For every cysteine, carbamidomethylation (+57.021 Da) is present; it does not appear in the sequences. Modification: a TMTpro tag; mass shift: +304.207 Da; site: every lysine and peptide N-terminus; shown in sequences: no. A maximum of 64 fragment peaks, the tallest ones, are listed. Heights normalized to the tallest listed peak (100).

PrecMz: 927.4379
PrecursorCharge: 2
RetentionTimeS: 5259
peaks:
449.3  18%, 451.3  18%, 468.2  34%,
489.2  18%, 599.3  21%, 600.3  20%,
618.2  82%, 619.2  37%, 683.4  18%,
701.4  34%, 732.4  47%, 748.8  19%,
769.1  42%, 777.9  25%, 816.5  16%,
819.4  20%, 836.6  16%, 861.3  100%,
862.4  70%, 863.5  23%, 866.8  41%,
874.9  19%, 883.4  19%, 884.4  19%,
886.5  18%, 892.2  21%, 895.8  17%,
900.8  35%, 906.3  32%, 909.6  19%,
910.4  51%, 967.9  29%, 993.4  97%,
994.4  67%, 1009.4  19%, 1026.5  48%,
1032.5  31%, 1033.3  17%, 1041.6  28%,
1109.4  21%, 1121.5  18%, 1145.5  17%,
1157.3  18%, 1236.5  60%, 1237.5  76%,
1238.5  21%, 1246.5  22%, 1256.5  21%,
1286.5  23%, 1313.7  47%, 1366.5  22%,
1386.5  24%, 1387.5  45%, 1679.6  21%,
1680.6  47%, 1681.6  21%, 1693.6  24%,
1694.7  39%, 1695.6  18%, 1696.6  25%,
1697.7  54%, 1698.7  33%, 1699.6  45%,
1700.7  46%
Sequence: YMFDFLDEQADR, near certain
Modified residues: only the fixed ones
Chemical formula: C77[13C]7H121N17[15N]2O26S
Explained intensity: 31%
Bonds covered: 7 of 11
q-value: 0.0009
Taxon: Homo sapiens
Residues whose order the peaks leave open: F3-D4, F5-L6, Q9-D11
Peaks accounted for:
- b1, 468.2
- y4, 489.2
- b2, 599.3
- y5, 618.2
- y5 iso1, 619.2
- b4, 861.3
- b4 iso1, 862.4
- y8, 993.4
- y8 iso1, 994.4
- b6, 1121.5
- b7, 1236.5
- y11, 1386.5
- b11, 1679.6

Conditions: The sample analysed here came from Homo sapiens. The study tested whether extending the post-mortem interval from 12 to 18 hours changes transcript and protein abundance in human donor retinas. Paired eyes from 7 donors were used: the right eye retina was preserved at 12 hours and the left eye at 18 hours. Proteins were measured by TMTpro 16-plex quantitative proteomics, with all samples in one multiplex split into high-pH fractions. Conditions of this sample: material: retina (macular punch inferior to fovea); mixed in multiplex: post-mortem interval 12 h and 18 h, 7 donors; fraction: high pH fraction 25% acetonitrile. Proteolysis was carried out with trypsin. MS2 spectra: CID, acquired on Orbitrap Eclipse. Low-resolution MS/MS; allow 0.5 m/z on fragment masses.